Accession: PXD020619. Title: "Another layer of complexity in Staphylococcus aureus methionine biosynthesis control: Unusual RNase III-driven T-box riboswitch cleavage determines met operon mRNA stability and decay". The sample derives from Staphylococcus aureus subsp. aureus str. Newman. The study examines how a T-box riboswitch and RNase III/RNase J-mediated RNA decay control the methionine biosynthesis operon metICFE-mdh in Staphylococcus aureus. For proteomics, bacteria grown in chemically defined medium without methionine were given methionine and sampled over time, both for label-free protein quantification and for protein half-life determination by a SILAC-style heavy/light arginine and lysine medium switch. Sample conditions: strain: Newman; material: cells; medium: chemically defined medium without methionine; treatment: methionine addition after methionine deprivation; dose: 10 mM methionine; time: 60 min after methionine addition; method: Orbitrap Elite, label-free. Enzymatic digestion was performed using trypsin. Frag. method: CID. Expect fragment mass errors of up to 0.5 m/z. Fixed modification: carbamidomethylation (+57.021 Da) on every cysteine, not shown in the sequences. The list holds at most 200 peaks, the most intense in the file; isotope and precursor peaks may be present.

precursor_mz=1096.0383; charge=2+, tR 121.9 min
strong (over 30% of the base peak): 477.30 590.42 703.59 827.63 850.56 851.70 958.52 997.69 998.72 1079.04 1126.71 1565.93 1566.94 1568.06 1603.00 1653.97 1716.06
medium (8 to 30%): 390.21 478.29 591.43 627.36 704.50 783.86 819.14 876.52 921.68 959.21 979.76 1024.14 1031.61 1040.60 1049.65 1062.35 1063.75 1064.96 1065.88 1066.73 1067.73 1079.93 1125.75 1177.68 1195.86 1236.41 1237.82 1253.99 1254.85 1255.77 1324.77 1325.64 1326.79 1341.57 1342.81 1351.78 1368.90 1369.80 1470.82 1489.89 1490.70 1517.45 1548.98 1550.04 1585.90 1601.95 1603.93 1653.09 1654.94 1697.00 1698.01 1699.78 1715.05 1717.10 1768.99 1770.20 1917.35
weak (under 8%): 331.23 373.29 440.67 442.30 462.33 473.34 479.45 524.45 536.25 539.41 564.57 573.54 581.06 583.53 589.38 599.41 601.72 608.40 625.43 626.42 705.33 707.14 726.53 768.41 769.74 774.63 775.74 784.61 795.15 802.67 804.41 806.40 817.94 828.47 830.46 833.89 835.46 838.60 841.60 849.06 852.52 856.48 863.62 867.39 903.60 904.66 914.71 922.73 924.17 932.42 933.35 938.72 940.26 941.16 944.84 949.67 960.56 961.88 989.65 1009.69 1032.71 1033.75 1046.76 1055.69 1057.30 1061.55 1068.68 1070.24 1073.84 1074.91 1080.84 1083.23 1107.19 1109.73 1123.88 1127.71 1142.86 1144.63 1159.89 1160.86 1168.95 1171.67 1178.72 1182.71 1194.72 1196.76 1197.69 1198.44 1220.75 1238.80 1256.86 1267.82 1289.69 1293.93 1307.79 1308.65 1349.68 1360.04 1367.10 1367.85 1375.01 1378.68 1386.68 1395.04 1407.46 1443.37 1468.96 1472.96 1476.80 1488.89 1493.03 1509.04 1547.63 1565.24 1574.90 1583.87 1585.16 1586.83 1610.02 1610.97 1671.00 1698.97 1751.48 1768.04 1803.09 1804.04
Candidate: LYFDSPTNQQFFILSNEK (secure)
Mods: none
Theoretical neutral mass: 2190.0633 Da
Precursor mass error: -0.6 ppm
Share of listed intensity explained: 25%
Source protein: Aromatic amino acid beta-eliminating lyase (NWMN_1228, A0A0H3K8H1)
Peaks accounted for:
y3-NH3 373.29
y3 390.21
y4 477.30
b4 539.41
y5 590.42
y5 isotope 591.43
b5-H2O 608.40
b5 626.42
y6 703.59
y6 isotope 704.50
y7 850.56
b8-NH3 921.68
b8-NH3 isotope 922.73
y8 997.69
b9-NH3 1049.65
b9 1066.73
b9 isotope 1067.73
y9 1125.75
b10-NH3 1177.68
b10-NH3 isotope 1178.72
b10 1194.72
b11-NH3 1324.77
y11 1367.85
y12 1468.96
b12-H2O 1470.82
b12 1488.89
y13 1565.93
b13-H2O 1583.87
b13 1601.95
y14 1653.09
b14-H2O 1697.00
b14-NH3 1698.01
b14-NH3 isotope 1698.97
b14 1715.05
y15 1768.04